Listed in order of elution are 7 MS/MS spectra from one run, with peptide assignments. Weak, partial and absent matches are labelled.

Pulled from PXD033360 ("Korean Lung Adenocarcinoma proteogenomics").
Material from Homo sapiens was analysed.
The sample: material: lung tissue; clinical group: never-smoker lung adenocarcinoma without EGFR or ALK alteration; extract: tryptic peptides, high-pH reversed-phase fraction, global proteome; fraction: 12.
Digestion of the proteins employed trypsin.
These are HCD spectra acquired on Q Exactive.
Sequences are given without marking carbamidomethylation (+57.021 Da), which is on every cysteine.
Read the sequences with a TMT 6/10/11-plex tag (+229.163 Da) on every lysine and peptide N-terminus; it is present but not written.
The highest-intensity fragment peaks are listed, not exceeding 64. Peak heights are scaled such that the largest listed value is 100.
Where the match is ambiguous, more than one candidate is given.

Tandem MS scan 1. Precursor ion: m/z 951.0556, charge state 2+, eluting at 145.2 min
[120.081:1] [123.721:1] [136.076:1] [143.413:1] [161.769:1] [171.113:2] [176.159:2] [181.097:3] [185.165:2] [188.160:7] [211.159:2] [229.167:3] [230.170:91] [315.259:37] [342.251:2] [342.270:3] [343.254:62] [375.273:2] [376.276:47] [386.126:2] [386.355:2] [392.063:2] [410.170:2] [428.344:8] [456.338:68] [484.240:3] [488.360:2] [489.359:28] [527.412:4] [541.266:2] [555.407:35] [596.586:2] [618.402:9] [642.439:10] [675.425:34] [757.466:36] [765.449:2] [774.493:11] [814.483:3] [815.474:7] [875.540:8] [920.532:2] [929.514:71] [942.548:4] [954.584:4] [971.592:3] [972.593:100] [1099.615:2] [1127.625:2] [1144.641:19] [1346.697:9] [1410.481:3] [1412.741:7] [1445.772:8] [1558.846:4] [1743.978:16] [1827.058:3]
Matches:
- ILVSDGDPTVGELK 99%
Explained intensity: 89%
Protein match: Inter-alpha-trypsin inhibitor heavy chain H2 (ITIH2, P19823)
Cleavage: one end was not made by the enzyme
Marked peaks:
[120.081:1](?) [123.721:1](?) [136.076:1](?) [143.413:1](?) [161.769:1](?) [171.113:2](?) [176.159:2](?) [181.097:3](?) [185.165:2](?) [188.160:7](?) [211.159:2](?) [229.167:3](?) [230.170:91](whole tag) [315.259:37](a1) [342.251:2](?) [342.270:3](?) [343.254:62](b1) [375.273:2](?) [376.276:47](y1) [386.126:2](?) [386.355:2](?) [392.063:2](?) [410.170:2](?) [428.344:8](a2) [456.338:68](b2) [484.240:3](PTVGE internal) [488.360:2](?) [489.359:28](y2) [527.412:4](a3) [541.266:2](?) [555.407:35](b3) [596.586:2](?) [618.402:9](y3) [642.439:10](b4) [675.425:34](y4) [757.466:36](b5) [765.449:2](?) [774.493:11](y5) [814.483:3](b6) [815.474:7](?) [875.540:8](y6) [920.532:2](?) [929.514:71](b7) [942.548:4](parent-17^2) [954.584:4](y7-18) [971.592:3](?) [972.593:100](y7) [1099.615:2](a9) [1127.625:2](b9) [1144.641:19](y9) [1346.697:9](y11) [1410.481:3](?) [1412.741:7](b12) [1445.772:8](y12) [1558.846:4](y13) [1743.978:16](?) [1827.058:3](?)

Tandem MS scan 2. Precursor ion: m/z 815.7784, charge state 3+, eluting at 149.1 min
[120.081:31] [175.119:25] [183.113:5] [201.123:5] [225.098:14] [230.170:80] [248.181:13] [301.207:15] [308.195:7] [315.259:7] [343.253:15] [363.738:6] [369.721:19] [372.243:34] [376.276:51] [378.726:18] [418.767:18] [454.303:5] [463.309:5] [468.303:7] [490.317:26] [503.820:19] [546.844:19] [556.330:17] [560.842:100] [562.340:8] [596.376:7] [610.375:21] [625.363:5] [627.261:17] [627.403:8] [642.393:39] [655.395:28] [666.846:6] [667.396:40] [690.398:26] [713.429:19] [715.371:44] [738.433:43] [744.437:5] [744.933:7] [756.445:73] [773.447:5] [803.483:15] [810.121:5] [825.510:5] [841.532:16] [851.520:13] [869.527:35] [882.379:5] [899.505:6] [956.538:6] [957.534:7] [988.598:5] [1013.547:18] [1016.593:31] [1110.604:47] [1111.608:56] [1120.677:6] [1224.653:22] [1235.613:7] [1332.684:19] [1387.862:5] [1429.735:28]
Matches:
- AAPSVTLFPPSSEELQ[+0.9840]ANK 40%
- AAPSVTLFPPSSEELQAN[+0.9840]K 35%
The doubt is over which residue is modified.
Marked peaks (best match):
[120.081:31](imm(F)) [175.119:25](?) [183.113:5](VT-18 internal) [201.123:5](VT internal) [225.098:14](?) [230.170:80](whole tag) [248.181:13](?) [301.207:15](b1) [308.195:7](?) [315.259:7](?) [343.253:15](?) [363.738:6](?) [369.721:19](?) [372.243:34](b2) [376.276:51](y1) [378.726:18](?) [418.767:18](?) [454.303:5](?) [463.309:5](?) [468.303:7](?) [490.317:26](y2) [503.820:19](?) [546.844:19](?) [556.330:17](b4) [560.842:100](?) [562.340:8](?) [596.376:7](?) [610.375:21](?) [625.363:5](?) [627.261:17](PPSSEE internal) [627.403:8](a5) [642.393:39](?) [655.395:28](b5) [666.846:6](y10^2) [667.396:40](?) [690.398:26](y4) [713.429:19](?) [715.371:44](y11^2) [738.433:43](b6-18) [744.437:5](?) [744.933:7](?) [756.445:73](b6) [773.447:5](?) [803.483:15](y5) [810.121:5](?) [825.510:5](?) [841.532:16](a7) [851.520:13](b7-18) [869.527:35](b7) [882.379:5](?) [899.505:6](?) [956.538:6](?) [957.534:7](?) [988.598:5](a8) [1013.547:18](?) [1016.593:31](b8) [1110.604:47](?) [1111.608:56](?) [1120.677:6](?) [1224.653:22](?) [1235.613:7](?) [1332.684:19](y10) [1387.862:5](?) [1429.735:28](y11)

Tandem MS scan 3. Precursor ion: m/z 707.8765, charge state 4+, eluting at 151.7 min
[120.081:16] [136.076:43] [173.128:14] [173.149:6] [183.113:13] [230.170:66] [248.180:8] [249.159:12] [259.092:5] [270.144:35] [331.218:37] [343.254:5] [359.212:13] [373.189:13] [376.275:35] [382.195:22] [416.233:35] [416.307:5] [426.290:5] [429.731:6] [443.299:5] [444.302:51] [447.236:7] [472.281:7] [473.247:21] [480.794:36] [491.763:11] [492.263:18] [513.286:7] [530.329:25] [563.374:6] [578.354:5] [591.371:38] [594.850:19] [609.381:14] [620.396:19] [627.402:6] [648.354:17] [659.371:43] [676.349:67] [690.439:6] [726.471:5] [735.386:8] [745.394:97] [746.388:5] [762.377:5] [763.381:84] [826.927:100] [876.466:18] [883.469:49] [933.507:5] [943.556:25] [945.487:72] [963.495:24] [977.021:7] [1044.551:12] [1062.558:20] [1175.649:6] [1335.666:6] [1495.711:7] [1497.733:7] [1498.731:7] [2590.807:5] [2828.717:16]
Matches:
- EGPYSISVLYGDEEVPRSPFK at M+1 99%
Explained intensity: 71%
Protein match: Filamin-A (FLNA, P21333)
Marked peaks:
[120.081:16](imm(F)) [136.076:43](imm(Y)) [173.128:14](?) [173.149:6](?) [183.113:13](?) [230.170:66](whole tag) [248.180:8](?) [249.159:12](?) [259.092:5](EE internal) [270.144:35](?) [331.218:37](a1) [343.254:5](?) [359.212:13](b1) [373.189:13](?) [376.275:35](y1) [382.195:22](?) [416.233:35](b2) [416.307:5](?) [426.290:5](?) [429.731:6](?) [443.299:5](?) [444.302:51](?) [447.236:7](?) [472.281:7](y6-17^2) [473.247:21](?) [480.794:36](y6^2) [491.763:11](?) [492.263:18](?) [513.286:7](b3) [530.329:25](y7^2) [563.374:6](?) [578.354:5](?) [591.371:38](?) [594.850:19](y8^2) [609.381:14](?) [620.396:19](y3) [627.402:6](?) [648.354:17](a4) [659.371:43](y9^2) [676.349:67](b4) [690.439:6](?) [726.471:5](?) [735.386:8](a5) [745.394:97](y11^2) [746.388:5](?) [762.377:5](?) [763.381:84](b5) [826.927:100](y12^2) [876.466:18](b6) [883.469:49](y13^2) [933.507:5](?) [943.556:25](y6-17) [945.487:72](b7-18) [963.495:24](b7) [977.021:7](?) [1044.551:12](b8-18) [1062.558:20](b8) [1175.649:6](b9) [1335.666:6](?) [1495.711:7](?) [1497.733:7](?) [1498.731:7](?) [2590.807:5](?) [2828.717:16](?)

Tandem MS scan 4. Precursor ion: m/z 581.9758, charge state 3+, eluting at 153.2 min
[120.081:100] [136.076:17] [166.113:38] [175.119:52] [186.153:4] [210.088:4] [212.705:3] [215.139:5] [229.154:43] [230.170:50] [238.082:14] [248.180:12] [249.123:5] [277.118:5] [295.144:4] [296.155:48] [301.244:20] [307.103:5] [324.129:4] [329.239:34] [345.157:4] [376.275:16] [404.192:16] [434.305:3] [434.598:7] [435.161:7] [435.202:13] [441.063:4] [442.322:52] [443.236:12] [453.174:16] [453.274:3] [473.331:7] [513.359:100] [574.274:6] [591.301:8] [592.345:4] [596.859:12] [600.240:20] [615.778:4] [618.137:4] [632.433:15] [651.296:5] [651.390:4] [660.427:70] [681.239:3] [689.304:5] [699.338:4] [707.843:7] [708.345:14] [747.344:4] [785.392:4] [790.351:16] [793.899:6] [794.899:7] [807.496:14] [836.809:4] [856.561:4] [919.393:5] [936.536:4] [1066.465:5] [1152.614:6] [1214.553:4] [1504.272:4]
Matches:
- VLAFFETDMERR at M+1 99%
Explained intensity: 73%
Protein match: KIF-binding protein (KIFBP, Q96EK5)
Marked peaks:
[120.081:100](imm(F)) [136.076:17](?) [166.113:38](y2^2) [175.119:52](y1) [186.153:4](?) [210.088:4](?) [212.705:3](?) [215.139:5](?) [229.154:43](?) [230.170:50](whole tag) [238.082:14](?) [248.180:12](?) [249.123:5](FE-28 internal) [277.118:5](FE internal) [295.144:4](FF internal) [296.155:48](y4^2) [301.244:20](a1) [307.103:5](?) [324.129:4](?) [329.239:34](b1) [345.157:4](y5-17^2) [376.275:16](?) [404.192:16](y6^2) [434.305:3](?) [434.598:7](?) [435.161:7](?) [435.202:13](?) [441.063:4](?) [442.322:52](b2) [443.236:12](y3-17) [453.174:16](?) [453.274:3](?) [473.331:7](?) [513.359:100](b3) [574.274:6](y4-17) [591.301:8](y4) [592.345:4](?) [596.859:12](?) [600.240:20](?) [615.778:4](y9^2) [618.137:4](?) [632.433:15](a4) [651.296:5](y10^2) [651.390:4](?) [660.427:70](b4) [681.239:3](?) [689.304:5](y5-17) [699.338:4](?) [707.843:7](y11^2) [708.345:14](y11^2 13C) [747.344:4](?) [785.392:4](?) [790.351:16](y6-17) [793.899:6](?) [794.899:7](?) [807.496:14](b5) [836.809:4](?) [856.561:4](?) [919.393:5](y7-17) [936.536:4](b6) [1066.465:5](y8-17) [1152.614:6](b8) [1214.553:4](?) [1504.272:4](?)

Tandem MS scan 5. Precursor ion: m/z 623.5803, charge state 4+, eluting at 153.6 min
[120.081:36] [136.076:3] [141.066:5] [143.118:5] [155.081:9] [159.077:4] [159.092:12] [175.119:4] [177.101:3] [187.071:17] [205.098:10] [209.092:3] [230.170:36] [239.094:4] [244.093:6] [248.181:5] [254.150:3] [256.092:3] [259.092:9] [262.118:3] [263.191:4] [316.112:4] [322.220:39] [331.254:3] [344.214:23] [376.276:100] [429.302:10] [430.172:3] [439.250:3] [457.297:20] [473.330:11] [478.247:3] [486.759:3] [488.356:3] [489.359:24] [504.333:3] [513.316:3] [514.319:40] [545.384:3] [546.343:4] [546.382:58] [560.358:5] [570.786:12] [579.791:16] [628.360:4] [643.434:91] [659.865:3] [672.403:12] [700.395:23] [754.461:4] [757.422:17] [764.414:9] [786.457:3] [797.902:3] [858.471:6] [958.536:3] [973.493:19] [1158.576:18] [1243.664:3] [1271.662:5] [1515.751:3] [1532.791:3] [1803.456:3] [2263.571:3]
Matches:
- NIGWGTDQGIGGFGEEPGIK at M+1 99%
Explained intensity: 83%
Protein match: Immediate early response 3-interacting protein 1 (IER3IP1, Q9Y5U9)
Marked peaks:
[120.081:36](imm(F)) [136.076:3](?) [141.066:5](GT-18 internal) [143.118:5](?) [155.081:9](PG internal) [159.077:4](GT internal) [159.092:12](imm(W)) [175.119:4](?) [177.101:3](GF-28 internal) [187.071:17](GE internal) [205.098:10](GF internal) [209.092:3](?) [230.170:36](whole tag) [239.094:4](?) [244.093:6](DQ internal) [248.181:5](?) [254.150:3](?) [256.092:3](?) [259.092:9](EE internal) [262.118:3](GGF internal) [263.191:4](?) [316.112:4](GEE internal) [322.220:39](y4^2) [331.254:3](?) [344.214:23](b1) [376.276:100](y1) [429.302:10](a2) [430.172:3](?) [439.250:3](?) [457.297:20](b2) [473.330:11](?) [478.247:3](?) [486.759:3](?) [488.356:3](?) [489.359:24](y2) [504.333:3](?) [513.316:3](?) [514.319:40](b3) [545.384:3](?) [546.343:4](?) [546.382:58](y3) [560.358:5](?) [570.786:12](?) [579.791:16](?) [628.360:4](?) [643.434:91](y4) [659.865:3](?) [672.403:12](a4) [700.395:23](b4) [754.461:4](y5-18) [757.422:17](b5) [764.414:9](?) [786.457:3](?) [797.902:3](?) [858.471:6](b6) [958.536:3](y7) [973.493:19](b7) [1158.576:18](b9) [1243.664:3](a10) [1271.662:5](b10) [1515.751:3](b13-17) [1532.791:3](?) [1803.456:3](?) [2263.571:3](?)

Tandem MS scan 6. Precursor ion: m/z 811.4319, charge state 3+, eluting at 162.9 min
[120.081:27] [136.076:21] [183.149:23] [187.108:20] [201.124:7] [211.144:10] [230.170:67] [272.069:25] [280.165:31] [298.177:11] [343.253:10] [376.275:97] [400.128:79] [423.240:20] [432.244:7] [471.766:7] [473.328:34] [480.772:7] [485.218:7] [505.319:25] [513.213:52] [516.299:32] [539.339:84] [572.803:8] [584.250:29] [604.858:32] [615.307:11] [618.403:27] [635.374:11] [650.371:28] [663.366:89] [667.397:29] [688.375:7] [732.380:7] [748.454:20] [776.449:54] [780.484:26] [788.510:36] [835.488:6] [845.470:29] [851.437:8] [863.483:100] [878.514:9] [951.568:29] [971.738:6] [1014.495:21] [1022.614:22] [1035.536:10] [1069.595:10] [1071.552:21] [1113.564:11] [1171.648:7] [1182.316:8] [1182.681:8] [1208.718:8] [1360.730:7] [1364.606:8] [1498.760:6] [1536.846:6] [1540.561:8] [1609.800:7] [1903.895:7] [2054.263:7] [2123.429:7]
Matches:
- AASGFISPLSAECMLQYK at M+1 99%
Explained intensity: 56%
Protein match: Protein phosphatase 1 regulatory subunit 21 (PPP1R21, Q6ZMI0)
Marked peaks:
[120.081:27](imm(F)) [136.076:21](imm(Y)) [183.149:23](PL-28 internal) [187.108:20](?) [201.124:7](IS internal) [211.144:10](PL internal) [230.170:67](whole tag) [272.069:25](?) [280.165:31](ISP-18 internal) [298.177:11](ISP internal) [343.253:10](?) [376.275:97](y1) [400.128:79](?) [423.240:20](?) [432.244:7](?) [471.766:7](?) [473.328:34](?) [480.772:7](?) [485.218:7](?) [505.319:25](?) [513.213:52](?) [516.299:32](b4) [539.339:84](y2) [572.803:8](?) [584.250:29](?) [604.858:32](?) [615.307:11](?) [618.403:27](?) [635.374:11](a5) [650.371:28](y3-17) [663.366:89](b5) [667.397:29](y3) [688.375:7](?) [732.380:7](?) [748.454:20](a6) [776.449:54](b6) [780.484:26](y4) [788.510:36](?) [835.488:6](a7) [845.470:29](b7-18) [851.437:8](?) [863.483:100](b7) [878.514:9](?) [951.568:29](?) [971.738:6](?) [1014.495:21](?) [1022.614:22](?) [1035.536:10](?) [1069.595:10](?) [1071.552:21](y6) [1113.564:11](?) [1171.648:7](?) [1182.316:8](?) [1182.681:8](?) [1208.718:8](?) [1360.730:7](b12) [1364.606:8](?) [1498.760:6](?) [1536.846:6](?) [1540.561:8](?) [1609.800:7](?) [1903.895:7](?) [2054.263:7](?) [2123.429:7](?)

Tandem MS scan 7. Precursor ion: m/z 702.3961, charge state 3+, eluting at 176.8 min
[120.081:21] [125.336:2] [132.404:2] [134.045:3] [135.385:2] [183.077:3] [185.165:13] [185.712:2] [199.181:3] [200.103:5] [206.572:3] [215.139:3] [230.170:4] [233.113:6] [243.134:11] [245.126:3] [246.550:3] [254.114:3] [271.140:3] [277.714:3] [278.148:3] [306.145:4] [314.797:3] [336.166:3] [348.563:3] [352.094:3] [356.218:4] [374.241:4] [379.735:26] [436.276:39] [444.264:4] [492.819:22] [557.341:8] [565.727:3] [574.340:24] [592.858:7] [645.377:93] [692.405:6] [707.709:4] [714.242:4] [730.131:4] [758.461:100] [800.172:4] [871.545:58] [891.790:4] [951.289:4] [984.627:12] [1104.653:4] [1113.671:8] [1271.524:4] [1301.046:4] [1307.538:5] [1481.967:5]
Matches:
- ATTAALLLEAQAATGFLVD 90%
Explained intensity: 62%
Protein match: Plectin (PLEC, Q15149)
Cleavage: one end was not made by the enzyme
Marked peaks:
[120.081:21](imm(F)) [125.336:2](?) [132.404:2](?) [134.045:3](y1) [135.385:2](?) [183.077:3](?) [185.165:13](?) [185.712:2](?) [199.181:3](?) [200.103:5](AQ internal) [206.572:3](?) [215.139:3](LE-28 internal) [230.170:4](whole tag) [233.113:6](y2) [243.134:11](LE internal) [245.126:3](?) [246.550:3](?) [254.114:3](?) [271.140:3](AQA internal) [277.714:3](?) [278.148:3](?) [306.145:4](TGF internal) [314.797:3](?) [336.166:3](?) [348.563:3](?) [352.094:3](?) [356.218:4](LLE internal) [374.241:4](?) [379.735:26](?) [436.276:39](?) [444.264:4](?) [492.819:22](?) [557.341:8](?) [565.727:3](?) [574.340:24](b4) [592.858:7](?) [645.377:93](b5) [692.405:6](?) [707.709:4](?) [714.242:4](?) [730.131:4](?) [758.461:100](b6) [800.172:4](?) [871.545:58](b7) [891.790:4](?) [951.289:4](?) [984.627:12](b8) [1104.653:4](?) [1113.671:8](b9) [1271.524:4](?) [1301.046:4](?) [1307.538:5](?) [1481.967:5](?)